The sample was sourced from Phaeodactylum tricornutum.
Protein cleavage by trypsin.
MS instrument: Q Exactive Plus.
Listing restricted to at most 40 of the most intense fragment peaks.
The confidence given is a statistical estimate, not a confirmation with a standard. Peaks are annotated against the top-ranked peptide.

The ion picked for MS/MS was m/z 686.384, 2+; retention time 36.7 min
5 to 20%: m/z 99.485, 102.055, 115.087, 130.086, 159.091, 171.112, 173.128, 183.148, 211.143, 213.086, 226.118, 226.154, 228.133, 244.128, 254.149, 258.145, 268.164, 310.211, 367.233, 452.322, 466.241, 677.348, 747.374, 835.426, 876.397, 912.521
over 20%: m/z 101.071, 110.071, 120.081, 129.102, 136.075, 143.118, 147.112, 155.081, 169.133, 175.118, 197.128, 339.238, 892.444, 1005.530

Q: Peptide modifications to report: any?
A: No, there is none to report.

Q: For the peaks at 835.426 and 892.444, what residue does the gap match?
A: A residue mass of 57.021, that of glycine (G), matches the observed gap of 57.018.

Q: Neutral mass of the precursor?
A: 1370.753 Da, from (m/z − 1.00728) × 2.

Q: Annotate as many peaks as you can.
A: 175.118 y1 +R, 835.426 y9, 892.444 y10 +G, 1005.530 y11 +L, 171.112 b2 +LG, 268.164 b3 +P, 367.233 b4 +V, 143.118 a2, 339.238 a4, 228.133 internal-LGG, 254.149 internal-GPV, 258.145 internal-GTV, 310.211 internal-PVL

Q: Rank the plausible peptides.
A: LGPVLGGTSTGTVGR (confidence 99%)

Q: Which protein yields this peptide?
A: Sulfhydryl oxidase (PHATRDRAFT_43224, B7FR17), residues 160 to 174.